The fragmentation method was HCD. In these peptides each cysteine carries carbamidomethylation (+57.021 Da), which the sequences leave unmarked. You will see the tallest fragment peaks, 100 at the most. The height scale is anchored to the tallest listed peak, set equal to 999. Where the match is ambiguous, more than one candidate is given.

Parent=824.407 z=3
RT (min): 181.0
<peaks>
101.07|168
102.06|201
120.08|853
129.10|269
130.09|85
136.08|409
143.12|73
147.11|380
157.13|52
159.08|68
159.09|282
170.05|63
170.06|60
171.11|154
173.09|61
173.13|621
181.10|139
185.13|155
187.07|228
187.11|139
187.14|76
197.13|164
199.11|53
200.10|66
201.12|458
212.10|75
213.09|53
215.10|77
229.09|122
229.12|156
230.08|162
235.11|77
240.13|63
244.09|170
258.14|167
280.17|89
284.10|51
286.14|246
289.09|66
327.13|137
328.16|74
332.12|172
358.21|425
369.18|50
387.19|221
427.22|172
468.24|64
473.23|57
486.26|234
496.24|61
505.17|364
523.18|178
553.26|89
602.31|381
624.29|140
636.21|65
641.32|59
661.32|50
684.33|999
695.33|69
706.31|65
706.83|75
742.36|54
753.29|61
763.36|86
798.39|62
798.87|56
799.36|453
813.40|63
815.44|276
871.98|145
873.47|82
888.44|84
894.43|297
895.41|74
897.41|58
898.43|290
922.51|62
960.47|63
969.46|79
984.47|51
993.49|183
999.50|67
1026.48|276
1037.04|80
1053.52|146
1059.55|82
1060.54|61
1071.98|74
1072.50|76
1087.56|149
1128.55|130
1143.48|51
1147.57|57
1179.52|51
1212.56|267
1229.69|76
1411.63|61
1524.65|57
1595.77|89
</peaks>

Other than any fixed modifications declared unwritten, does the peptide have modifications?
No reportable modification.

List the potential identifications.
SLGEVPTVESFLGEGAVDPNDPNK
Chance of being right: 0.99

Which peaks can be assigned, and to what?
* 102.06 = Imm-E
* 120.08 = Imm-F
* 129.10 = y1-H2O
* 130.09 = y1-NH3
* 143.12 = int LG-CO
* 147.11 = y1
* 159.08 = int GE-CO
* 171.11 = int LG
* 173.13 = a2
* 181.10 = int PT-H2O
* 187.07 = int GE
* 187.11 = int VD-CO
* 197.13 = int VP
* 199.11 = int PT
* 201.12 = b2
* 212.10 = int PN
* 213.09 = int DP
* 215.10 = int VD
* 229.12 = int EV
* 230.08 = int ND
* 235.11 = int SF
* 240.13 = b3-H2O
* 244.09 = int GEG
* 258.14 = b3
* 286.14 = int GEV
* 327.13 = int DPN
* 358.21 = y3
* 369.18 = b4-H2O
* 387.19 = b4
* 427.22 = int EVPT
* 468.24 = b5-H2O
* 473.23 = y4
* 486.26 = b5
* 661.32 = int PTVESF
* 684.33 = y6
* 799.36 = y7
* 894.43 = y17++
* 898.43 = y8
* 969.46 = y9
* 984.47 = y19-H2O++
* 993.49 = y19++
* 999.50 = b10
* 1026.48 = y10
* 1128.55 = b11-H2O
* 1212.56 = y12

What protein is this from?
Ras GTPase-activating-like protein IQGAP2 (IQGAP2, Q13576), residues 1243 to 1266.

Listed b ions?
b2, b3, b4, b5 and b10.

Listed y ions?
y1, y3, y4, y6, y7, y8, y9, y10, y12, y17 and y19.